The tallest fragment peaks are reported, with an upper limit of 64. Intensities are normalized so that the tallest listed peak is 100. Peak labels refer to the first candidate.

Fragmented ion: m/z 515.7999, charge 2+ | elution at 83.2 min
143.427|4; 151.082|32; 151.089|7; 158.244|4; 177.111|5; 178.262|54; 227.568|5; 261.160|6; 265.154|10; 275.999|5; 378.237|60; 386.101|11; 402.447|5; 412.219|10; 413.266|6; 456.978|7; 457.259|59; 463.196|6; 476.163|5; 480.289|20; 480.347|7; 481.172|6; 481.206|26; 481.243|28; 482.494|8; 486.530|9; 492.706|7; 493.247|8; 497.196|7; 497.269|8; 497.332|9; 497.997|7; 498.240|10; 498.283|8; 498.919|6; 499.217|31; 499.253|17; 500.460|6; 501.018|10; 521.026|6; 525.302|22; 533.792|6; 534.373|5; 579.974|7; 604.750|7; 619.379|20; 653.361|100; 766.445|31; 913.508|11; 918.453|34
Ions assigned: 265.15 -> y2; 378.24 -> y3; 619.38 -> y5; 412.22 -> b4; 525.30 -> b5; 653.36 -> b6; 766.45 -> b7; 913.51 -> b8
Rank 1: SQPVLQIFV
Probability: 0.99
Chemical formula: C49H79N11O13; Theoretical neutral mass: 1029.5859 Da; Error: -0.6 ppm; Explained intensity: 34%; Cleavages seen: 5 of 8; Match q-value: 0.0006; Protein's organism: Homo sapiens

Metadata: The sample was sourced from Homo sapiens. Protease digestion: not performed. The mass spectrometer used was Orbitrap Fusion Lumos, with CID as the fragmentation method.